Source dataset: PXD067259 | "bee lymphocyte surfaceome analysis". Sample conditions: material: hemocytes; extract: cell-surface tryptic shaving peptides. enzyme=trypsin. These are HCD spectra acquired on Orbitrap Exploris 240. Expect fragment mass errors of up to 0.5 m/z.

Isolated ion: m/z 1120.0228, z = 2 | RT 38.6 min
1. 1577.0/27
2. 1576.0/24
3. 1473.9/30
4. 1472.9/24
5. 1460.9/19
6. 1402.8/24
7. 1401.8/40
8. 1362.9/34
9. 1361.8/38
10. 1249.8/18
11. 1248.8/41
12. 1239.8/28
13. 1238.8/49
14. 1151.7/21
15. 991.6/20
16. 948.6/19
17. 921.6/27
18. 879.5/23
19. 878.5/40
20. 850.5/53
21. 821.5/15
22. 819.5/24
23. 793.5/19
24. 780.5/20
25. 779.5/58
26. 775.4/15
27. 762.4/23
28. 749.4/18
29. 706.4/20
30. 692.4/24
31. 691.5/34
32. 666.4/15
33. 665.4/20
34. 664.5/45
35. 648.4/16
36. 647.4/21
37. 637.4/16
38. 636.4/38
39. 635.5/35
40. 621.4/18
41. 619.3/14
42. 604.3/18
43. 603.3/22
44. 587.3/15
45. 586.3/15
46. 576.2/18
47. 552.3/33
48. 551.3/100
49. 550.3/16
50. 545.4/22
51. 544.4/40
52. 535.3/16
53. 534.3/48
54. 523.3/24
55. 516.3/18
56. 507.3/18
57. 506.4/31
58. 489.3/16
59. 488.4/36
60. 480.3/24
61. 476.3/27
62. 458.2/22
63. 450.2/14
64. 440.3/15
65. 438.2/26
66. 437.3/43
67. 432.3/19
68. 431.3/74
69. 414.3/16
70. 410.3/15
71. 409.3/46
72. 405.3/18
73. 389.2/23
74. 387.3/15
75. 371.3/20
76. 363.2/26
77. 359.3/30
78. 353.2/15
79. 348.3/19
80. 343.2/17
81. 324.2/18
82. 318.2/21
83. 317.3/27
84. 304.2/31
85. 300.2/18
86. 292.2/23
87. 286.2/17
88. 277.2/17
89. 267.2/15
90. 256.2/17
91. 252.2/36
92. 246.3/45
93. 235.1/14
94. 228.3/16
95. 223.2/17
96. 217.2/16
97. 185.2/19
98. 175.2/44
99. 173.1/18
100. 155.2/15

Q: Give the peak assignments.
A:
y3 359.3
y4 488.4
y5 635.5
y6 706.4
y7 793.5
y8 850.5
y9 921.6
y11 1151.7
y12 1238.8
y13 1401.8
y14 1472.9
b2 173.1
b4 389.2
b5 476.3
y2-H2O 228.3
b2-H2O 155.2
b3-H2O 256.2
b4-H2O 371.3
b5-H2O 458.2
b6-H2O 621.4
b7-H2O 749.4
b8-NH3 821.5
y2 or a3 246.3
y12+i 1239.8
y13+i 1402.8

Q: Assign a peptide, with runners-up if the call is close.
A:
1. ATTDSYQAYSTEAGSAFEIVK, confident, 98%

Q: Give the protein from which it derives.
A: Titin (LOC724192, A0A7M7FXL2), residues 1202 to 1222.